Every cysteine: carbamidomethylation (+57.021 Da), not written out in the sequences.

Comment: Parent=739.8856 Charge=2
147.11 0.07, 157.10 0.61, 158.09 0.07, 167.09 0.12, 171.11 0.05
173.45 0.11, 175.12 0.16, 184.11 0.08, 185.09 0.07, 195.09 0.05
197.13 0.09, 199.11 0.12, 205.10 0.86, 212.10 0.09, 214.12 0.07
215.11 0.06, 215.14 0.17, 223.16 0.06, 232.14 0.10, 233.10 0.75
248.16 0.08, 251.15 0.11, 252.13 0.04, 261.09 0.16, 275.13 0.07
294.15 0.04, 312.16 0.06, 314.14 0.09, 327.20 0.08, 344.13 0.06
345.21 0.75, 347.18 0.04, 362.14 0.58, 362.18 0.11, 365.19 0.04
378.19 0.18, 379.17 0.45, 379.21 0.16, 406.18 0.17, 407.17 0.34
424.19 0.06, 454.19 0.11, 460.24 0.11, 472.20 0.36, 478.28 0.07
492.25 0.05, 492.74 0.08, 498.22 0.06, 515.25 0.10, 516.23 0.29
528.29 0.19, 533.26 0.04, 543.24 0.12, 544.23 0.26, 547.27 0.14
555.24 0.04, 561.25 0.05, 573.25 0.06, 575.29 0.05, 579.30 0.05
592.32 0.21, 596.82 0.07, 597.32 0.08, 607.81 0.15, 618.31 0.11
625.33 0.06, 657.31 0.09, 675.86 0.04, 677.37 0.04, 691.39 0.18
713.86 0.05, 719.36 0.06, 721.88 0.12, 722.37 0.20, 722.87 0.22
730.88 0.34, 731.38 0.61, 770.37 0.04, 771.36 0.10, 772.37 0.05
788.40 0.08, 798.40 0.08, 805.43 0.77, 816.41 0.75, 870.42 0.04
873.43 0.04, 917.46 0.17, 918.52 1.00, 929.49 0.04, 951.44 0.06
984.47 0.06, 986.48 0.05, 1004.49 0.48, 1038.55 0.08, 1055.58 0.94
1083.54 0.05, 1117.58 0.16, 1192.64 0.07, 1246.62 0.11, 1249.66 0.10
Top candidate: QTGHHLNVNVFGR
Confidence: confident, 99%
Also possible: none
Mods: none; Molecular formula: C64H99N23O18; Calculated monoisotopic mass: 1477.7538 Da; Bond coverage: 12 of 12; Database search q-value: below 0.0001; Protein's organism: Fusobacterium nucleatum; Order not fixed by the main ion series: none
Peaks accounted for:
158.09: y1-NH3
167.09: internal GH-CO
175.12: y1
195.09: internal GH
212.10: b2-H2O
214.12: internal NV
215.11: y2-NH3
223.16: internal HL-CO
232.14: y2
251.15: internal HL
275.13: internal HH
327.20: internal LNV
362.18: y3-NH3
365.19: internal HLN
379.21: y3
406.18: b4-H2O
407.17: b4-NH3
424.19: b4
478.28: y4
492.25: b9-H2O²⁺
492.74: b9-NH3²⁺
528.29: y9²⁺
533.26: a5
543.24: b5-H2O
544.23: b5-NH3
561.25: b5
575.29: y5-NH3
592.32: y5
596.82: y10²⁺
597.32: y10²⁺+i
625.33: y11²⁺
657.31: b6-NH3
675.86: y12²⁺
691.39: y6
730.88: precursor-H2O²⁺
731.38: precursor-NH3²⁺
770.37: b7-H2O
771.36: b7-NH3
788.40: y7-NH3
805.43: y7
870.42: b8-NH3
918.52: y8
984.47: b9-NH3
1038.55: y9-NH3
1055.58: y9
1083.54: b10-NH3
1192.64: y10
1249.66: y11
Likely also present: TMEISTPTASDPTK, charge 2, m/z 739.86; its peaks: y1 147.11, b2 233.10, y2 248.16, y3 345.21, b3 362.14, y4 460.24, y5 547.27, y6 618.31, y7 719.36, y8 816.41, y9 917.46, y10 1004.49, y11 1117.58, y12 1246.62

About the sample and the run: The sample originates from Fusobacterium nucleatum subsp. nucleatum ATCC 23726. Sample conditions: strain: ATCC 23726; material: cells; genome: NZ_CP028109.1. Peptides were generated by digestion with trypsin. Acquisition details: instrument Orbitrap Fusion, fragmentation HCD.